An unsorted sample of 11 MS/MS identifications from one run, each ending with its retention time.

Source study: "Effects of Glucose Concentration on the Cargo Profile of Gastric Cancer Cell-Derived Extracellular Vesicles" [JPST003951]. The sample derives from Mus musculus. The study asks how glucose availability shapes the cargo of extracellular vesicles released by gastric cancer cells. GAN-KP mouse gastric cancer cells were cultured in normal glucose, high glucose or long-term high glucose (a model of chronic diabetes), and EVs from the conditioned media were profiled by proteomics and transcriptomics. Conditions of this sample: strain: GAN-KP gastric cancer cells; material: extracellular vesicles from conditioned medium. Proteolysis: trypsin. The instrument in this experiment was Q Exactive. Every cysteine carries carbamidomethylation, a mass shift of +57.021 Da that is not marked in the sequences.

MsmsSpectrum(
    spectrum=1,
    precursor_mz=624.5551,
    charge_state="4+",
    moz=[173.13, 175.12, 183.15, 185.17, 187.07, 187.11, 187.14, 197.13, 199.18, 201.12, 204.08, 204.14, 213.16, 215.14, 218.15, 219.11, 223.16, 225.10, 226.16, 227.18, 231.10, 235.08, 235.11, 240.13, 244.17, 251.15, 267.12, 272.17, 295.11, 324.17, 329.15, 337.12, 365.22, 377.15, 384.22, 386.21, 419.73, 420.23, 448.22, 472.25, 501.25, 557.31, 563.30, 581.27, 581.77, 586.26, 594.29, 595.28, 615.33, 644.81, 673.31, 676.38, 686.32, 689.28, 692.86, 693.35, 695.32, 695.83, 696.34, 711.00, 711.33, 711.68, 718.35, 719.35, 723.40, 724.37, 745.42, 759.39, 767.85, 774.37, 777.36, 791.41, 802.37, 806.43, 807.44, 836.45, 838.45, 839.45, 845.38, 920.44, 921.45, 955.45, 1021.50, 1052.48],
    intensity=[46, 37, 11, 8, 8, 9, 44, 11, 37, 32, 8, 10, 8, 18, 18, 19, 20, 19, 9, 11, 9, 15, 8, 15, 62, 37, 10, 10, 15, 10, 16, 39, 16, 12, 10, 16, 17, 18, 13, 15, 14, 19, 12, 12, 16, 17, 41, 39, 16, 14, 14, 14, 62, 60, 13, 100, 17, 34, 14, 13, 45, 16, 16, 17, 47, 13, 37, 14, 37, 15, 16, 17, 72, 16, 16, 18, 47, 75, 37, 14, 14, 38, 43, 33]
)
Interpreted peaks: 218.15 [y2 +AK] | 365.22 [y3 +F] | 594.29 [y5 +ND] | 693.35 [y6 +V] | 806.43 [y7 +I] | 472.25 [y8++ +H] | 689.28 [b7] | 802.37 [b8 +I] | 1052.48 [b10 +YS] | 595.28 [b11++ +H] | 644.81 [b12++ +V] | 695.32 [b13++ +T] | 845.38 [b15++ +YH] | 711.00 [b19+++] | 201.12 [y2-NH3] | 586.26 [b11-H2O++] | 686.32 [b13-H2O++] | 767.85 [b14-H2O++] | 774.37 [a8] | 324.17 [int(SHV)] | 329.15 [int(VND)] | 377.15 [int(NDF)] | 501.25 [int(IYSH)] | 807.44 [y7 isotope]
Peptide matches:
#1 ASDRDSGIYSHVTYHIVNDFAK (99%)
RT: 36.8 min

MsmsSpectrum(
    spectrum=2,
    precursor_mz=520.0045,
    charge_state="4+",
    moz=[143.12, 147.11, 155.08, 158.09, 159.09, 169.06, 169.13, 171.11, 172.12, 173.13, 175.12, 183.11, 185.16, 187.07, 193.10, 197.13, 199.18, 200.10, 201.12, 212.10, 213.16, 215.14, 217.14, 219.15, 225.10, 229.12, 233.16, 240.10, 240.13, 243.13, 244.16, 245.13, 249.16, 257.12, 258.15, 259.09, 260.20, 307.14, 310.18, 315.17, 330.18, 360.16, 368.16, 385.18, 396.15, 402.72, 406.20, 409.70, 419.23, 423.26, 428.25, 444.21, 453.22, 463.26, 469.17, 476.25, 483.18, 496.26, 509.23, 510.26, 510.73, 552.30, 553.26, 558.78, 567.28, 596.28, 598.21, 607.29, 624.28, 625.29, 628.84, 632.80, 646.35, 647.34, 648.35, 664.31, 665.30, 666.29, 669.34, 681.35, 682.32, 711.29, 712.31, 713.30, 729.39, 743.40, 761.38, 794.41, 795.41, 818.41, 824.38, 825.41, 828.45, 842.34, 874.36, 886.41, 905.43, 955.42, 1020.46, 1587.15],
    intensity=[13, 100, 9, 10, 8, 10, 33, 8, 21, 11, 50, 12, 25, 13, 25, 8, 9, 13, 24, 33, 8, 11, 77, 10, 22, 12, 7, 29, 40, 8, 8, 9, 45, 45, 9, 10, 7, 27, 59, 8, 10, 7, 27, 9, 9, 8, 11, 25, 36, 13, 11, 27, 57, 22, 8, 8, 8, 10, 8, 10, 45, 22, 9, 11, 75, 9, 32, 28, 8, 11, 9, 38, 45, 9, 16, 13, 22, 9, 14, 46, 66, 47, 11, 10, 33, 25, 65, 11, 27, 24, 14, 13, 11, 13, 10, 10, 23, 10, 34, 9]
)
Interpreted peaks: 147.11 [y1 +K] | 310.18 [y2 +Y] | 423.26 [y3 +L] | 552.30 [y4 +E] | 681.35 [y5 +E] | 818.41 [y6 +H] | 409.70 [y6++] | 905.43 [y7 +S] | 453.22 [y7++] | 1020.46 [y8 +D] | 510.73 [y8++] | 567.28 [y9++ +L] | 632.80 [y10++ +M] | 187.07 [b2 +EG] | 509.23 [b14+++] | 664.31 [y5-NH3] | 444.21 [y7-H2O++] | 624.28 [y10-NH3++] | 169.06 [b2-H2O] | 240.10 [b3-H2O] | 368.16 [b4-H2O] | 496.26 [b5-H2O] | 625.29 [b6-H2O] | 682.32 [b7-H2O] | 795.41 [b8-H2O] | 257.12 [int(GAQ)] | 315.17 [int(KEG)] | 360.16 [int(MLD)] | 396.15 [int(HEE)] | 428.25 [int(KEGL)] | 469.17 [int(DSHE)] | 483.18 [int(SHEE)]
Peptide matches:
#1 EGAQKEGLMLDSHEELYK (99%)
RT: 26.9 min

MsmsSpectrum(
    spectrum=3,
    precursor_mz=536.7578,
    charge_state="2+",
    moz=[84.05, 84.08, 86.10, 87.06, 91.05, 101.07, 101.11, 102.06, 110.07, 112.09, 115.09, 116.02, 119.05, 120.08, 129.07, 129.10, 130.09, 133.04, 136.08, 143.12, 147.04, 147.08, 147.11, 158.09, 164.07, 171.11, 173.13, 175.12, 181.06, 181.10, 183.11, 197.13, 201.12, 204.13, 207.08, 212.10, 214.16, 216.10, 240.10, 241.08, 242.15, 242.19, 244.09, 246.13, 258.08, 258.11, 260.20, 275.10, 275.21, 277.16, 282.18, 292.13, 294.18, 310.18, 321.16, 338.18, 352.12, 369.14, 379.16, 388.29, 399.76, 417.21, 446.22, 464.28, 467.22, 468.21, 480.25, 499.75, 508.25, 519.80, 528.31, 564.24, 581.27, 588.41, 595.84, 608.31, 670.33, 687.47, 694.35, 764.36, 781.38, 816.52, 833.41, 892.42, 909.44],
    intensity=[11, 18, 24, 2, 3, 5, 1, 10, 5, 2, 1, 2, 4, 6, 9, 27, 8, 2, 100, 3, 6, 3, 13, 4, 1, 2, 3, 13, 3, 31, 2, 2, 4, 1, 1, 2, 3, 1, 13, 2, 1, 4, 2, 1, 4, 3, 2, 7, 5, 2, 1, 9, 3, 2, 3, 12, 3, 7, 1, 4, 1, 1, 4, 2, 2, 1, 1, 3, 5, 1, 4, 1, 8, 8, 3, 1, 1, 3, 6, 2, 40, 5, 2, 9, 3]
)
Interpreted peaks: 175.12 [y1 +R] | 338.18 [y2 +Y] | 467.22 [y3 +E] | 581.27 [y4 +N] | 694.35 [y5 +L] | 781.38 [y6 +S] | 909.44 [y7 +Q] | 292.13 [b2 +YQ] | 379.16 [b3 +S] | 158.09 [y1-NH3] | 321.16 [y2-NH3] | 564.24 [y4-NH3] | 764.36 [y6-NH3] | 892.42 [y7-NH3] | 446.22 [y7-H2O++] | 275.10 [b2-NH3] | 173.13 [int(SL-CO)] | 183.11 [int(SL-H2O)] | 201.12 [int(SL)] | 216.10 [int(QS)] | 244.09 [int(NE)] | 84.05 [immonium E-H2O] | 86.10 [immonium L/I] | 87.06 [immonium N] | 101.07 [immonium Q] | 102.06 [immonium E] | 112.09 [immonium R-NH3] | 136.08 [immonium Y]
Peptide matches:
#1 YQSLNEYR (99%)
RT: 13.6 min

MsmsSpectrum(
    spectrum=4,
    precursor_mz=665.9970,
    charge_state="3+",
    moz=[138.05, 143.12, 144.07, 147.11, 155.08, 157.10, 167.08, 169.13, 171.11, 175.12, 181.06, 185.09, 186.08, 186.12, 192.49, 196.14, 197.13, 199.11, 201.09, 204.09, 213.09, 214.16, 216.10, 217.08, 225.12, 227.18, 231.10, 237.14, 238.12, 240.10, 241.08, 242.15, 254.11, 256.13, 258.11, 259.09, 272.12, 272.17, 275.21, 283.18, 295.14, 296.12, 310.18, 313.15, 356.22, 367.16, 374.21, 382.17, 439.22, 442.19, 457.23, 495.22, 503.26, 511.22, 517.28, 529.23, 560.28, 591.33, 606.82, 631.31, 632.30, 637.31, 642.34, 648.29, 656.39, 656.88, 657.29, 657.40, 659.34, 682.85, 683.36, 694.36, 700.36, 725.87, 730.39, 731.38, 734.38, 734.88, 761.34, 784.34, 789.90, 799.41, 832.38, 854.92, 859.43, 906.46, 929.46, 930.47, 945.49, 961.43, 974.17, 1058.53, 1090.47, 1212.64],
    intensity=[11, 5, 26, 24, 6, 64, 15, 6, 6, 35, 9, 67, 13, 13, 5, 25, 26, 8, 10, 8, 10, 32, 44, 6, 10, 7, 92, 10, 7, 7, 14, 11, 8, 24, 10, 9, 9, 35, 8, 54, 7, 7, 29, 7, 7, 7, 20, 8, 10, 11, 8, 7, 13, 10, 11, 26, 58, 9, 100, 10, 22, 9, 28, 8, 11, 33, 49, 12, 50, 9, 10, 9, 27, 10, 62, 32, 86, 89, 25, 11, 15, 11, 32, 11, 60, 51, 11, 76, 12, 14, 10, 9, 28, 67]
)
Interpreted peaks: 175.12 [y1 +R] | 374.21 [y3 +QA] | 503.26 [y4 +E] | 560.28 [y5 +G] | 659.34 [y6 +V] | 730.39 [y7 +A] | 859.43 [y8 +E] | 930.47 [y9 +A] | 1212.64 [y12 +PGK] | 606.82 [y12++] | 642.34 [y13++ +A] | 734.38 [y15++ +PS] | 906.46 [y18++ +SQE] | 185.09 [b2 +SP] | 272.12 [b3 +S] | 529.23 [b5 +QE] | 784.34 [b8 +PSA] | 725.87 [y15-NH3++] | 789.90 [y16-H2O++] | 167.08 [b2-H2O] | 254.11 [b3-H2O] | 382.17 [b4-H2O] | 511.22 [b5-H2O] | 157.10 [a2] | 143.12 [int(AV-CO)] | 155.08 [int(PG)] | 171.11 [int(AV)] | 186.12 [int(GK)] | 201.09 [int(AE)] | 216.10 [int(SQ)] | 238.12 [int(PSA-H2O)] | 240.10 [int(QE-H2O)] | 256.13 [int(PSA)] | 258.11 [int(QE)] | 283.18 [int(PGK)] | 295.14 [int(PSQ-H2O)] | 313.15 [int(PSQ)] | 442.19 [int(PSQE)] | 734.88 [y15++ isotope]
Peptide matches:
#1 SPSQEPSAPGKAEAVGEQAR (99%)
RT: 11.3 min

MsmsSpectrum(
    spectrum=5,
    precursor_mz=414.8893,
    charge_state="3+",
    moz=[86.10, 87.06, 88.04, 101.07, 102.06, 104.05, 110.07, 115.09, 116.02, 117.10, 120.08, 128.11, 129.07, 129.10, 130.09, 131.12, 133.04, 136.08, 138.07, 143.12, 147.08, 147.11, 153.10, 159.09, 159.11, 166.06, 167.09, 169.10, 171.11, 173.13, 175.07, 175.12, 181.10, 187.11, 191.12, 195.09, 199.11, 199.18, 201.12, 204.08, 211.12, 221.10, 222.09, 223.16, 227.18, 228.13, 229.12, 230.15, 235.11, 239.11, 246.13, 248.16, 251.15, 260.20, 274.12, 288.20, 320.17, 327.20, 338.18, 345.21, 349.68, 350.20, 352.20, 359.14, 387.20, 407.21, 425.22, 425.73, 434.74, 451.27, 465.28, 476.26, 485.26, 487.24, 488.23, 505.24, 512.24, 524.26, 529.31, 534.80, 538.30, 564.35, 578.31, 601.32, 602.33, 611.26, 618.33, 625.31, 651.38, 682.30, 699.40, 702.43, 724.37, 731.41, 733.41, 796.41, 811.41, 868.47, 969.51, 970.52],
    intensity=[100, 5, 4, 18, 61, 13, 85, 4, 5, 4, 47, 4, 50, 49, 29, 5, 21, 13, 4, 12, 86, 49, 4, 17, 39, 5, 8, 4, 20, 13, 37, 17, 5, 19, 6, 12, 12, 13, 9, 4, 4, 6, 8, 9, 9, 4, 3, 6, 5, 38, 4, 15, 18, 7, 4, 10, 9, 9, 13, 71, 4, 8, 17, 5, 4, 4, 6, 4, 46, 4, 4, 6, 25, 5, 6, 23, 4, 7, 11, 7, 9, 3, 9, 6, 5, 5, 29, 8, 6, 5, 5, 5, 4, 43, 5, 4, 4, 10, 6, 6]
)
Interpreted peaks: 147.11 [y1 +K] | 248.16 [y2 +T] | 345.21 [y3 +P] | 505.24 [y4 +C] | 618.33 [y5 +L] | 731.41 [y6 +L] | 868.47 [y7 +H] | 434.74 [y7++] | 485.26 [y8++ +T] | 534.80 [y9++ +V] | 578.31 [y10++ +S] | 175.07 [b2 +SS] | 129.10 [y1-H2O] | 130.09 [y1-NH3] | 230.15 [y2-H2O] | 327.20 [y3-H2O] | 487.24 [y4-H2O] | 425.73 [y7-H2O++] | 476.26 [y8-H2O++] | 147.08 [a2] | 159.11 [int(SV-CO)] | 169.10 [int(SV-H2O)] | 171.11 [int(PT-CO)] | 173.13 [int(VT-CO)] | 181.10 [int(PT-H2O)] | 187.11 [int(SV)] | 199.11 [int(PT)] | 199.18 [int(LL-CO)] | 201.12 [int(VT)] | 211.12 [int(TH-CO)] | 221.10 [int(TH-H2O)] | 223.16 [int(HL-CO)] | 227.18 [int(LL)] | 239.11 [int(TH)] | 246.13 [int(LC-CO)] | 251.15 [int(HL)] | 274.12 [int(LC)] | 320.17 [int(VTH-H2O)] | 338.18 [int(VTH)] | 352.20 [int(THL)] | 359.14 [int(CPT)] | 387.20 [int(LLC)] | 425.22 [int(SVTH)] | 451.27 [int(VTHL)] | 465.28 [int(THLL)] | 524.26 [int(HLLC)] | 86.10 [immonium L/I] | 110.07 [immonium H] | 133.04 [immonium C(cam)]
Peptide matches:
#1 SSVTHLLCPTK (99%)
RT: 21.0 min

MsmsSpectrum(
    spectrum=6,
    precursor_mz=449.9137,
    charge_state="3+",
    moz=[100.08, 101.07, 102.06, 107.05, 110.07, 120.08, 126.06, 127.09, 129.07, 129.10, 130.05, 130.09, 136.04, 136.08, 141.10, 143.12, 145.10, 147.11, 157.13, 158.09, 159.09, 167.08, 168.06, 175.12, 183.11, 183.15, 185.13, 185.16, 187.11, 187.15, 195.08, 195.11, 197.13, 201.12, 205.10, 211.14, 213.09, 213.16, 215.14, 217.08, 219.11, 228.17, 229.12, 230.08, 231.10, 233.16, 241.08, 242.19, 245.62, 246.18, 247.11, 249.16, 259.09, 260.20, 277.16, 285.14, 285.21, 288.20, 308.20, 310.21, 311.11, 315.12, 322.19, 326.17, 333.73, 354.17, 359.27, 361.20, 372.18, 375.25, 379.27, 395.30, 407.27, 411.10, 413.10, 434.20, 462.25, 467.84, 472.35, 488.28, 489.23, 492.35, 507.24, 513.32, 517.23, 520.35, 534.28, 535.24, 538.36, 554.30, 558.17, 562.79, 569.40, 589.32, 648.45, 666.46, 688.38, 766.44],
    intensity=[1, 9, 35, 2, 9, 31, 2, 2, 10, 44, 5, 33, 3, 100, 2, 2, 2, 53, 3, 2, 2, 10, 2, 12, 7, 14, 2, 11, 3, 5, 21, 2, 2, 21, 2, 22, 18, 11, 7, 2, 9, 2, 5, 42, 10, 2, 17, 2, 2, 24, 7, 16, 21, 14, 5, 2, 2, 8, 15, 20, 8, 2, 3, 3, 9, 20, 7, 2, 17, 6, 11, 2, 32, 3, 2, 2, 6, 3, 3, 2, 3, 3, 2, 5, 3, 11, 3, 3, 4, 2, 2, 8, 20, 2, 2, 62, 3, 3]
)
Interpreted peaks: 147.11 [y1 +K] | 260.20 [y2 +I] | 359.27 [y3 +V] | 472.35 [y4 +L] | 569.40 [y5 +P] | 285.21 [y5++] | 666.46 [y6 +P] | 333.73 [y6++] | 259.09 [b2 +EE] | 372.18 [b3 +L] | 535.24 [b4 +Y] | 129.10 [y1-H2O] | 130.09 [y1-NH3] | 242.19 [y2-H2O] | 241.08 [b2-H2O] | 354.17 [b3-H2O] | 517.23 [b4-H2O] | 102.06 [a1] | 231.10 [a2] | 183.15 [int(PL-CO)] | 185.16 [int(LV-CO)] | 195.11 [int(PP)] | 211.14 [int(PL)] | 213.16 [int(LV)] | 249.16 [int(LY-CO)] | 277.16 [int(LY)] | 308.20 [int(PPL)] | 310.21 [int(PLV)] | 311.11 [int(YM(ox))] | 407.27 [int(PPLV)] | 520.35 [int(PPLVI)] | 136.08 [immonium Y]
Peptide matches:
#1 EELYM(ox)PPLVIK (99%)
RT: 43.2 min

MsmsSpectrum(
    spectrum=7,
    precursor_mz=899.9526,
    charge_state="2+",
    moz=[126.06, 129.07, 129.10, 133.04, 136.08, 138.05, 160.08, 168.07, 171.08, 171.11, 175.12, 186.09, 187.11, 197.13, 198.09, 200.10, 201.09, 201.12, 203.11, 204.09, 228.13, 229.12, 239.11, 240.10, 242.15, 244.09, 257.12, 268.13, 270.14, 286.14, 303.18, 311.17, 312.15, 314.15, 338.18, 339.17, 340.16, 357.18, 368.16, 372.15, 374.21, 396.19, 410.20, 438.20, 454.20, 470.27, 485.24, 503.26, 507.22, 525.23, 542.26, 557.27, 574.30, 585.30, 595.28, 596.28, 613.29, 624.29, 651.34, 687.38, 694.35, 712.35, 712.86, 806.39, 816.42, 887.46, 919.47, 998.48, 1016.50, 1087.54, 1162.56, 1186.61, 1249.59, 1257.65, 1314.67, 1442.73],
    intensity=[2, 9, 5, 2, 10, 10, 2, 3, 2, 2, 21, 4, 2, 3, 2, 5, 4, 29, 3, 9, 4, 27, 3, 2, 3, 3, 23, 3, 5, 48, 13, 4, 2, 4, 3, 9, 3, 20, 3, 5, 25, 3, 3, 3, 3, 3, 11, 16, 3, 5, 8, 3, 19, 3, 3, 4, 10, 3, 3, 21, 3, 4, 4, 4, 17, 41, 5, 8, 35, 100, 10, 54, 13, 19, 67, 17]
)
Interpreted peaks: 175.12 [y1 +R] | 303.18 [y2 +Q] | 374.21 [y3 +A] | 503.26 [y4 +E] | 574.30 [y5 +A] | 687.38 [y6 +L] | 816.42 [y7 +E] | 887.46 [y8 +A] | 1016.50 [y9 +E] | 1087.54 [y10 +A] | 1186.61 [y11 +V] | 1257.65 [y12 +A] | 1314.67 [y13 +G] | 1442.73 [y14 +Q] | 229.12 [b2 +DL] | 286.14 [b3 +G] | 357.18 [b4 +A] | 485.24 [b5 +Q] | 542.26 [b6 +G] | 613.29 [b7 +A] | 557.27 [y5-NH3] | 998.48 [y9-H2O] | 585.30 [y11-NH3++] | 712.86 [y14-H2O++] | 268.13 [b3-H2O] | 339.17 [b4-H2O] | 525.23 [b6-NH3] | 595.28 [b7-H2O] | 694.35 [b8-H2O] | 201.12 [a2] | 129.07 [int(GA)] | 171.11 [int(LG)] | 186.09 [int(QG)] | 200.10 [int(AQ)] | 201.09 [int(AE)] | 228.13 [int(GAV)] | 242.15 [int(LGA)] | 257.12 [int(GAQ)] | 314.15 [int(GAQG)]
Peptide matches:
#1 DLGAQGAVAEAELAEAQR (99%)
RT: 40.1 min

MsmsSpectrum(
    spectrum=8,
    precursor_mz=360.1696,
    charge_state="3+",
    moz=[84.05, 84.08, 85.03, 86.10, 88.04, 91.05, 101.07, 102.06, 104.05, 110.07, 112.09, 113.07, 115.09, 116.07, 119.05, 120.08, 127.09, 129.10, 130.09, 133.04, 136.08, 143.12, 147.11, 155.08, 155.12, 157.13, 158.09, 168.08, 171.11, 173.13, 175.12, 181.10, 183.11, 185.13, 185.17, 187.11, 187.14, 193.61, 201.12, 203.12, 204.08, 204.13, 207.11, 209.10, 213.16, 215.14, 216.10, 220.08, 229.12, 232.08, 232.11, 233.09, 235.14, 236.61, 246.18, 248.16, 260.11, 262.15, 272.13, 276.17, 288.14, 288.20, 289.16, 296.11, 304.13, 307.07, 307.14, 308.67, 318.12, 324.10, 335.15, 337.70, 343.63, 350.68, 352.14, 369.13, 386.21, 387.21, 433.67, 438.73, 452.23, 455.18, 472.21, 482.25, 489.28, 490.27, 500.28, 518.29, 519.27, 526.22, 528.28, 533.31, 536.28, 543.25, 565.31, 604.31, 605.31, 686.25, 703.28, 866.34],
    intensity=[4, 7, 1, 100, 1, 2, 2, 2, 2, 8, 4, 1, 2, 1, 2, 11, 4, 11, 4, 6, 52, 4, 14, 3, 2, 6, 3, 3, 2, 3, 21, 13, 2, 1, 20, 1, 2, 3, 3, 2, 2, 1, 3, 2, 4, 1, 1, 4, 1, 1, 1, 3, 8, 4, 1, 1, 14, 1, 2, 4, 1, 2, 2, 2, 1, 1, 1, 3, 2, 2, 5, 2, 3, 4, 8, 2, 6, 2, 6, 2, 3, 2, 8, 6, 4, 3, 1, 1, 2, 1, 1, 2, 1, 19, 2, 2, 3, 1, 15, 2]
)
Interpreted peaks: 175.12 [y1 +R] | 335.15 [y2 +C] | 168.08 [y2++] | 472.21 [y3 +H] | 236.61 [y3++] | 543.25 [y4 +A] | 272.13 [y4++] | 703.28 [y5 +C] | 352.14 [y5++] | 866.34 [y6 +Y] | 433.67 [y6++] | 213.16 [b2 +LV] | 158.09 [y1-NH3] | 318.12 [y2-NH3] | 455.18 [y3-NH3] | 526.22 [y4-NH3] | 686.25 [y5-NH3] | 343.63 [y5-NH3++] | 185.17 [a2] | 204.08 [int(CA-CO)] | 209.10 [int(AH)] | 232.08 [int(CA)] | 296.11 [int(YC-CO)] | 324.10 [int(YC)] | 369.13 [int(CAH)] | 86.10 [immonium L/I] | 110.07 [immonium H] | 112.09 [immonium R-NH3] | 133.04 [immonium C(cam)] | 136.08 [immonium Y]
Peptide matches:
#1 LVYCAHCR (99%)
RT: 7.9 min

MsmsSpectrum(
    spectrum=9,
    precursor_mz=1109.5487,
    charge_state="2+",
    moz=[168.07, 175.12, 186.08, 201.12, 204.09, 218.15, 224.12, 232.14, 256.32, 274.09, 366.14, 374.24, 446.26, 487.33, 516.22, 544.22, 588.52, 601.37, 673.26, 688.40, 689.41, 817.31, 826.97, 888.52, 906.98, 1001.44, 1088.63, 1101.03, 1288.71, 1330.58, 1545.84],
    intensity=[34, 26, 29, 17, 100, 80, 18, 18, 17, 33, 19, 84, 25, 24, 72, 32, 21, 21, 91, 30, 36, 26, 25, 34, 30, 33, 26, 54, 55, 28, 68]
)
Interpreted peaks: 218.15 [y2 +AK] | 374.24 [y4 +GV] | 487.33 [y5 +L] | 601.37 [y6 +N] | 688.40 [y7 +S] | 888.52 [y9 +SI] | 1088.63 [y11 +TV] | 1288.71 [y13 +AE] | 1545.84 [y16 +GSL] | 544.22 [b4] | 673.26 [b5 +E] | 817.31 [b7 +GS] | 1001.44 [b9 +LA] | 1330.58 [b12 +ETV] | 201.12 [y2-NH3] | 516.22 [a4] | 1101.03 [p-NH3++]
Peptide matches:
#1 YENHEGSLAETVSISNLGVAK (90%)
RT: 40.3 min

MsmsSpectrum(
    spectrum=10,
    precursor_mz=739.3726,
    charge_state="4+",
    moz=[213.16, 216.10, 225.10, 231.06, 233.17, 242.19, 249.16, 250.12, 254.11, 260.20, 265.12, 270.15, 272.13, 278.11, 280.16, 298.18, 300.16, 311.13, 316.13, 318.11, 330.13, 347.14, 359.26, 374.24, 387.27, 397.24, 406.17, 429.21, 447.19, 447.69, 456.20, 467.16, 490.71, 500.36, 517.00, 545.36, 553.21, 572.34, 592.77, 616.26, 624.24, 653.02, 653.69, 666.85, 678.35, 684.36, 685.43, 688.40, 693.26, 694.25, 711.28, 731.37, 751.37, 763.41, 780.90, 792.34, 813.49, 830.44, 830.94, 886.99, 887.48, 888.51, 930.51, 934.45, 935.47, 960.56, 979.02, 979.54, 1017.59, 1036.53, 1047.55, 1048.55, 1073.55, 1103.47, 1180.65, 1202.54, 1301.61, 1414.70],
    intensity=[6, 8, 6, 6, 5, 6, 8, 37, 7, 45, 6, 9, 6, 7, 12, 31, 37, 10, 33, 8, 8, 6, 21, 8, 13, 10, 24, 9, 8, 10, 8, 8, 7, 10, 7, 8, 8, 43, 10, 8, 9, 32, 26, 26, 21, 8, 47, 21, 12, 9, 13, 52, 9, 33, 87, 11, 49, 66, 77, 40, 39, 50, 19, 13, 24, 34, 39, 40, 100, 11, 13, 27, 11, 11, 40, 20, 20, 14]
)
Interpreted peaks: 260.20 [y2 +IK] | 359.26 [y3 +V] | 545.36 [y5 +SV] | 666.85 [y12++] | 731.37 [y13++ +E] | 780.90 [y14++ +V] | 830.44 [y15++ +V] | 886.99 [y16++ +L] | 930.51 [y17++ +S] | 979.02 [y18++ +P] | 653.02 [y18+++] | 278.11 [b2 +NY] | 406.17 [b3 +Q] | 553.21 [b4 +M(ox)] | 624.24 [b5 +A] | 711.28 [b6 +S] | 242.19 [y2-H2O] | 693.26 [b6-H2O] | 694.25 [b6-NH3] | 792.34 [b7-H2O] | 250.12 [a2] | 254.11 [int(SPS-H2O)] | 272.13 [int(SPS)] | 280.16 [int(PSL-H2O)] | 298.18 [int(PSL)] | 347.14 [int(QM(ox)A)] | 397.24 [int(PSLV)] | 830.94 [y15++ isotope]
Peptide matches:
#1 NYQM(ox)ASVTSPSLVVECGGERVESVVIK (99%)
RT: 48.5 min

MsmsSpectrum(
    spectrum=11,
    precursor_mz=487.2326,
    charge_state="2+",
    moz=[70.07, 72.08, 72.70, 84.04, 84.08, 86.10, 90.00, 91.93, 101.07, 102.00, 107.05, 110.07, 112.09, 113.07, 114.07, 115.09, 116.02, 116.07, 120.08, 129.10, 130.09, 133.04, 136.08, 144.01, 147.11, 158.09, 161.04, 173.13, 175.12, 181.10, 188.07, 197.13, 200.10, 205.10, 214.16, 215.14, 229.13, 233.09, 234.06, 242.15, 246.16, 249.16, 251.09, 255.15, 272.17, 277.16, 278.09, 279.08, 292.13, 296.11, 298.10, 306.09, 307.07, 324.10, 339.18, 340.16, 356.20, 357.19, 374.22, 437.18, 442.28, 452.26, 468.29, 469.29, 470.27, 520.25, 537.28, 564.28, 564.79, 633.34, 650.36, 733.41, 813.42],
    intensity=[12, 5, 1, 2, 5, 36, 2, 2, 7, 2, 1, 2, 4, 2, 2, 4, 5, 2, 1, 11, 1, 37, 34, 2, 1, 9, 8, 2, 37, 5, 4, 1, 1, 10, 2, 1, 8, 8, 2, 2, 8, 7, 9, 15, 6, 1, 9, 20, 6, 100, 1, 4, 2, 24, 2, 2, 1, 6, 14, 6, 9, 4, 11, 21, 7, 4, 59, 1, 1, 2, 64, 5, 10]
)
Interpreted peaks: 175.12 [y1 +R] | 246.16 [y2 +A] | 374.22 [y3 +Q] | 537.28 [y4 +Y] | 650.36 [y5 +I] | 813.42 [y6 +Y] | 324.10 [b2 +CY] | 437.18 [b3 +I] | 158.09 [y1-NH3] | 229.13 [y2-NH3] | 356.20 [y3-H2O] | 357.19 [y3-NH3] | 520.25 [y4-NH3] | 633.34 [y5-NH3] | 306.09 [b2-H2O] | 133.04 [a1] | 296.11 [a2] | 200.10 [int(QA)] | 249.16 [int(YI-CO)] | 277.16 [int(YI)] | 292.13 [int(YQ)] | 84.04 [immonium Q-NH3] | 86.10 [immonium L/I] | 101.07 [immonium Q] | 112.09 [immonium R-NH3] | 136.08 [immonium Y]
Peptide matches:
#1 CYIYQAR (85%)
#2 CYLYQAR (15%)
The sequence fits with Ile and with Leu.
RT: 14.5 min